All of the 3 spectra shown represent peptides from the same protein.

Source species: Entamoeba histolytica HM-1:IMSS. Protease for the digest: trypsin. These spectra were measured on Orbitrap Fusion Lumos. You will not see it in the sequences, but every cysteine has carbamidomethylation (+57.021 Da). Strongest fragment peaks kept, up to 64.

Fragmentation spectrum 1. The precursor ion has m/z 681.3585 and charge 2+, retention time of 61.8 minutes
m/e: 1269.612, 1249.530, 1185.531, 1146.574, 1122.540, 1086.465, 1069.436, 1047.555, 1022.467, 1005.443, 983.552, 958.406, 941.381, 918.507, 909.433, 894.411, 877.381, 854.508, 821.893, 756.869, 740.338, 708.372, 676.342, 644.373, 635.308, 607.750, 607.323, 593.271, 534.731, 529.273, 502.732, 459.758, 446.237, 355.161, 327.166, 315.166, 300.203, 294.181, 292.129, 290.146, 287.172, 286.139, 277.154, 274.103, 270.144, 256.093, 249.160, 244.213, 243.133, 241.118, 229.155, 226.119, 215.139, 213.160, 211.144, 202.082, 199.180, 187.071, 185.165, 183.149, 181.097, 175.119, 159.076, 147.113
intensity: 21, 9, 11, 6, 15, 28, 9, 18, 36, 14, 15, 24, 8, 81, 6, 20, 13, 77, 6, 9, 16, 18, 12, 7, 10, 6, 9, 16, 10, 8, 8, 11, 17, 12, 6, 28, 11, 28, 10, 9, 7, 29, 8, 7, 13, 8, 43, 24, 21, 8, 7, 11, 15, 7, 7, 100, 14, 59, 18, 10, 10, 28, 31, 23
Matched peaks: 175.12: y1 +R, 607.32: y5, 708.37: y6 +T, 918.51: y8 +PL, 459.76: y8^2+, 1047.56: y9 +E, 202.08: b2 +SN, 315.17: b3 +I, 644.37: y6-64, 854.51: y8-64, 983.55: y9-64, 287.17: a3
Proposed peptide: SNIEPLTALM[Oxidation]TR
Chance of being right: 0.99
Likely also present: DAVIEGSVFVNNKEEDFK/3 at m/z 680.67, with 147.11: y1, 187.07: b2, 286.14: b3, 294.18: y2, 909.43: y7, 1122.54: y9, 1269.61: y10

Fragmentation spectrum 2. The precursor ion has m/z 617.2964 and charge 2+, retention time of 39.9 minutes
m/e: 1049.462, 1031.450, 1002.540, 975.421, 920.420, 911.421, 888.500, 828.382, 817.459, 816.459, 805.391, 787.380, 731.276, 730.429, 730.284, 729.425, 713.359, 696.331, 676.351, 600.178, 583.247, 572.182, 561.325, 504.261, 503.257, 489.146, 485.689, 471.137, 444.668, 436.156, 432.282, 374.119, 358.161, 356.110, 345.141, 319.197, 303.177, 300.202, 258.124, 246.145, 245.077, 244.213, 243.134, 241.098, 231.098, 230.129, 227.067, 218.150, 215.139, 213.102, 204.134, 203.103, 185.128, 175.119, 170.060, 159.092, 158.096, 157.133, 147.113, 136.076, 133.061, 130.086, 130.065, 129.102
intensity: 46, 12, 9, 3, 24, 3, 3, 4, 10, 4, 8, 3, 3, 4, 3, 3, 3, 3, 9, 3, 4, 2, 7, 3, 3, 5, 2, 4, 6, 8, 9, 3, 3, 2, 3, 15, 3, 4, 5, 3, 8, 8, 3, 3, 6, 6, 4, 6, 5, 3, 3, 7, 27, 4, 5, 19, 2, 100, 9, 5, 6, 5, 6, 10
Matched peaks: 147.11: y1 +K, 218.15: y2 +A, 319.20: y3 +T, 432.28: y4 +L, 561.33: y5 +E, 676.35: y6 +D, 805.39: y7 +E, 920.42: y8 +D, 1049.46: y9 +E, 185.13: b2 +AI, 129.10: y1-18, 130.09: y1-17, 787.38: y7-18, 1031.45: y9-18, 157.13: a2, 215.14: internal LT, 227.07: internal ED-18, 243.13: internal IE, 245.08: internal ED, 356.11: internal EDE-18, 358.16: internal IED, 374.12: internal EDE, 489.15: internal EDED
Proposed peptide: AIEDEDELTAK
Chance of being right: 0.99
Likely also present: TENASLLAEQR/2 at m/z 616.32, with 175.12: y1, 231.10: b2, 303.18: y2, 345.14: b3, 503.26: y4, 729.43: y6, 816.46: y7

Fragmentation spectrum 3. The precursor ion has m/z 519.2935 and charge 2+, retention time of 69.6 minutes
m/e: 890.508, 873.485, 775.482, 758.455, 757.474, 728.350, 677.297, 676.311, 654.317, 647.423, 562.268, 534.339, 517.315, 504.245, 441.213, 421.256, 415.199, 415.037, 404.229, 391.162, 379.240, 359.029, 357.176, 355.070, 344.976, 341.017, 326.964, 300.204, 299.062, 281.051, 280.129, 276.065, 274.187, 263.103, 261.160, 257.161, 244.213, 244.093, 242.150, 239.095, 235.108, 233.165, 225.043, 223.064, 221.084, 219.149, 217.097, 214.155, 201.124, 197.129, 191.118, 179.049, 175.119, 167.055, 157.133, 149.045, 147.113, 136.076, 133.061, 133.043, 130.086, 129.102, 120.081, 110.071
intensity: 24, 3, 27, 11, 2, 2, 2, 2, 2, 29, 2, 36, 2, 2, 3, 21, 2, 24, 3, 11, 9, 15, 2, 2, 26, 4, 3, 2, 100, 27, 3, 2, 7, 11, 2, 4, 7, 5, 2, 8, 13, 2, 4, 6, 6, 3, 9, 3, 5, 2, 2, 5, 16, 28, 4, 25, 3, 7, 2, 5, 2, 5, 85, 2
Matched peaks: 175.12: y1 +R, 274.19: y2 +V, 421.26: y3 +F, 534.34: y4 +L, 647.42: y5 +L, 775.48: y6 +Q, 890.51: y7 +D, 263.10: b2 +FD, 391.16: b3 +Q, 504.25: b4 +L, 257.16: y2-17, 404.23: y3-17, 517.32: y4-17, 758.46: y6-17, 873.49: y7-17, 235.11: a2, 214.16: internal QL-28, 233.17: internal LF-28, 242.15: internal QL, 244.09: internal DQ, 261.16: internal LF, 357.18: internal DQL, 120.08: imm(F)
Proposed peptide: FDQLLFVR
Chance of being right: 0.99

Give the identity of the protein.
Ras GTPase-activating protein, putative (EHI_001910, C4M5K5).

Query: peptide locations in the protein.
FDQLLFVR (19-26), SNIEPLTALMTR (298-309), AIEDEDELTAK (373-383).

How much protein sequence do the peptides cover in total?
That is 31 of 426 residues, so 7%.